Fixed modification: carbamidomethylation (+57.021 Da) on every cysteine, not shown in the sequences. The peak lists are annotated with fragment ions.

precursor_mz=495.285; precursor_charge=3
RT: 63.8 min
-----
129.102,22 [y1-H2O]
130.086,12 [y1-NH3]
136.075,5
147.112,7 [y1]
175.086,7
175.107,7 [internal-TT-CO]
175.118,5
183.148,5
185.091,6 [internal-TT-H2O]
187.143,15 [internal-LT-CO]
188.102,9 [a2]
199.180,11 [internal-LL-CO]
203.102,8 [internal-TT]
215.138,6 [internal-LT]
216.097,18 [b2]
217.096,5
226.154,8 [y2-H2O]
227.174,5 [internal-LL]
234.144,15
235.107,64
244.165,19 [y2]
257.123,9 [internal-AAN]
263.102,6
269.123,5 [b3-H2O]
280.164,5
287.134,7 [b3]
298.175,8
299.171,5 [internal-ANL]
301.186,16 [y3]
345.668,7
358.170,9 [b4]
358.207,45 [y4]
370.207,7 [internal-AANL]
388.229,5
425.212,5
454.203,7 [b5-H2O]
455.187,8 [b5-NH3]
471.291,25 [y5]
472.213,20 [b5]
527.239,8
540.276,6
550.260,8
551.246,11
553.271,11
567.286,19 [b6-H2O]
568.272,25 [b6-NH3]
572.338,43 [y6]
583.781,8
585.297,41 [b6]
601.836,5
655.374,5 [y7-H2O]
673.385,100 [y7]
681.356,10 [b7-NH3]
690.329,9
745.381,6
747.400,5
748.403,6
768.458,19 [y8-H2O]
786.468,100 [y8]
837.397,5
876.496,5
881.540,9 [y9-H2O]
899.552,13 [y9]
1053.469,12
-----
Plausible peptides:
- NTAANLLLTTIGGPK - 0.99
Modified residues: none
Formula: C65H114N18O21
Monoisotopic mass: 1482.8406 Da
Matched intensity: 74%
Peptide ends: one end was not made by the enzyme

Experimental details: The protease here was trypsin. Mass spectrometer: Orbitrap Fusion Lumos. Fragmentation method: HCD.